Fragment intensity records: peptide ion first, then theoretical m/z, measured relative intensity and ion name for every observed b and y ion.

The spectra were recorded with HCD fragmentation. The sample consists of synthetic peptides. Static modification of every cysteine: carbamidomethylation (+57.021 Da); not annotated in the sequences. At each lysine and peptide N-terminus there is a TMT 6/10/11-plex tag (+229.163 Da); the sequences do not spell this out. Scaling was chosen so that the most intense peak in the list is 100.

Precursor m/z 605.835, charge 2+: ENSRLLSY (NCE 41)
182.081 69 y1+
269.113 56 y2+
358.698 100 b4++
359.213 64 b1+
415.240 28 b5++
471.782 25 b6++
473.256 78 b2+
515.298 22 b7++
560.288 72 b3+
738.414 11 y6+
829.473 14 b5+
852.457 42 y7+

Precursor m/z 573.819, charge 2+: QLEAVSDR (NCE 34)
175.119 100 y1+
290.146 2 y2+
358.229 31 b1+
377.178 2 y3+
471.313 11 b2+
547.283 23 y5+
600.355 31 b3+
671.393 39 b4+
676.326 12 y6+
770.461 26 b5+
789.410 21 y7+
857.493 7 b6+
972.520 51 b7+

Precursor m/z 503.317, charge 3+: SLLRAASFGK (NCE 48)
317.202 54 b1+
350.239 23 b4++
376.276 20 y1+
385.758 2 b5++
421.276 2 b6++
430.286 100 b2+
433.297 82 y2+
464.793 4 b7++
483.290 2 y7++
538.327 2 b8++
539.832 3 y8++
543.370 41 b3+
580.366 25 y3+
596.374 5 y9++
667.398 31 y4+
738.435 15 y5+
809.472 12 y6+